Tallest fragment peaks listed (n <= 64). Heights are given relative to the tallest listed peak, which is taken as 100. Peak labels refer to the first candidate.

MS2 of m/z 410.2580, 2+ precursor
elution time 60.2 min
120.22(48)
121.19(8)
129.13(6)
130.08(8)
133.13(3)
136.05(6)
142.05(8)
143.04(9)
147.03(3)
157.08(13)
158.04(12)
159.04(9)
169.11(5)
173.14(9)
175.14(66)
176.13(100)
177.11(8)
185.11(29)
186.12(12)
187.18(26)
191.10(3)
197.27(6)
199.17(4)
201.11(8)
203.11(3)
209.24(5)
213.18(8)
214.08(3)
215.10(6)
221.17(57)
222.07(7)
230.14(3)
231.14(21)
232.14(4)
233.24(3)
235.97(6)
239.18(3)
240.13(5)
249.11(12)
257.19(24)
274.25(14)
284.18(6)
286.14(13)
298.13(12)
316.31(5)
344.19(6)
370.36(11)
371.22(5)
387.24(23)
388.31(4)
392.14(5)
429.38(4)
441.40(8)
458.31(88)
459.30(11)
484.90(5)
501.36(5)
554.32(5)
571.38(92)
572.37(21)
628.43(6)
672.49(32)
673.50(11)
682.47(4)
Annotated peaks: 175.14: y1 +R, 274.25: y2 +V, 387.24: y3 +L, 458.31: y4 +A, 571.38: y5 +I, 286.14: y5^2, 672.49: y6 +T, 249.11: b2 +FT, 157.08: y1-H2O, 257.19: y2-NH3, 554.32: y5-NH3, 231.14: b2-H2O, 344.19: b3-H2O, 221.17: a2, 388.31: y3 iso1, 459.30: y4 iso1, 572.37: y5 iso1, 673.50: y6 iso1
Proposed peptide: FTIALVR
P(correct): 0.99
Mods: none
Calculated monoisotopic mass: 818.5014 Da
Mass error: +0.0 ppm
Bonds covered: 6 of 6
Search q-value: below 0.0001
Species: Mycolicibacterium smegmatis
Order not fixed by the main ion series: none

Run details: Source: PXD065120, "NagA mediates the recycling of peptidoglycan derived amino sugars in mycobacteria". The analysed material came from Mycolicibacterium smegmatis. The sample: material: whole cells; medium: Middlebrook 7H9; time: mid-exponential phase (OD600 0.8); genotype: nagA deletion mutant. Digestion was done with trypsin. Instrument for these spectra: Orbitrap Fusion. Low-resolution MS/MS; allow 0.5 m/z on fragment masses.